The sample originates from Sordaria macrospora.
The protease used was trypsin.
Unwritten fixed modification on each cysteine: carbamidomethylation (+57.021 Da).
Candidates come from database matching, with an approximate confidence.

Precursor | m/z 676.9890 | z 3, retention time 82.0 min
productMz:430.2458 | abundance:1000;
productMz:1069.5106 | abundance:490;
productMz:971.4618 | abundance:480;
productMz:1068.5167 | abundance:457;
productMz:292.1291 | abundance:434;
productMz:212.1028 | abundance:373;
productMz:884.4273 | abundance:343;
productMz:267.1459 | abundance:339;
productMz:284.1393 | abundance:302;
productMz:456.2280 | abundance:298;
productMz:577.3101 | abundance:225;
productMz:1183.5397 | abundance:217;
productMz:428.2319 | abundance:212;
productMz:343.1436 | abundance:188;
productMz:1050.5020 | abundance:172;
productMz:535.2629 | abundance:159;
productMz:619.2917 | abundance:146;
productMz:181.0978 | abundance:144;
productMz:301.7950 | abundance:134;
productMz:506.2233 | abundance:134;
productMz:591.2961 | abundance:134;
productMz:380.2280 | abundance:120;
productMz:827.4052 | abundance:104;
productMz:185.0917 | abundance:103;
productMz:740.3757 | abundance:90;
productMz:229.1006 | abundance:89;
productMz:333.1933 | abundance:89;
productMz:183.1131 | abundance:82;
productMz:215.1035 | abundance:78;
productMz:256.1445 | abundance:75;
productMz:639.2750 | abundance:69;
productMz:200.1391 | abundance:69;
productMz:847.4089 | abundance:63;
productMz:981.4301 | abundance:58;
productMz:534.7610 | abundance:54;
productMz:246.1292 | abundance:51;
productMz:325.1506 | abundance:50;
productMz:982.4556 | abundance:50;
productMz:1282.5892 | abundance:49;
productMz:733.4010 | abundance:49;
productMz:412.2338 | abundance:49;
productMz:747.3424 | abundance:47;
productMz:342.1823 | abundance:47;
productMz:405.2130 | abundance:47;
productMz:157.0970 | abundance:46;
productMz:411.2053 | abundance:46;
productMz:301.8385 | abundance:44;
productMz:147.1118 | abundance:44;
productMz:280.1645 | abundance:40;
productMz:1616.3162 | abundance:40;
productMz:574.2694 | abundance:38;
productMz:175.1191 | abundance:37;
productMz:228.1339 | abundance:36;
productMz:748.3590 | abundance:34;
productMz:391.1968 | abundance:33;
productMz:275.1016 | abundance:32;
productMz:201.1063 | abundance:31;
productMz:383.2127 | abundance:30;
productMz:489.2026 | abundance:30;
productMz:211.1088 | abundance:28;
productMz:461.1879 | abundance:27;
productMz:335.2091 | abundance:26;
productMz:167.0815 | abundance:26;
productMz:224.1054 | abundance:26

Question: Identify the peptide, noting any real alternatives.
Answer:
- GGPMLYQVDPSGSYFPWK (very high, 99%)

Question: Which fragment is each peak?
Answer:
- 147.1118: y(1)+
- 333.1933: y(2)+
- 430.2458: y(3)+
- 577.3101: y(4)+
- 740.3757: y(5)+
- 827.4052: y(6)+
- 884.4273: y(7)+
- 971.4618: y(8)+
- 1068.5167: y(9)+
- 534.7610: y(9)++
- 1183.5397: y(10)+
- 212.1028: b(3)+
- 343.1436: b(4)+
- 456.2280: b(5)+
- 619.2917: b(6)+
- 747.3424: b(7)+
- 412.2338: y(3)-H2O+
- 1050.5020: y(9)-H2O+
- 428.2319: a(5)+
- 591.2961: a(6)+
- 157.0970: internal-PS-CO
- 167.0815: internal-PS-H2O
- 185.0917: internal-PS
- 200.1391: internal-QV-CO
- 201.1063: internal-PM-CO
- 215.1035: internal-VD
- 228.1339: internal-QV
- 229.1006: internal-PM
- 256.1445: internal-PW-CO
- 284.1393: internal-PW
- 292.1291: internal-YQ
- 342.1823: internal-PML
- 391.1968: internal-YQV
- 405.2130: internal-LYQ
- 506.2233: internal-YQVD
- 639.2750: internal-PSGSYF
- 1069.5106: y(9)+ isotope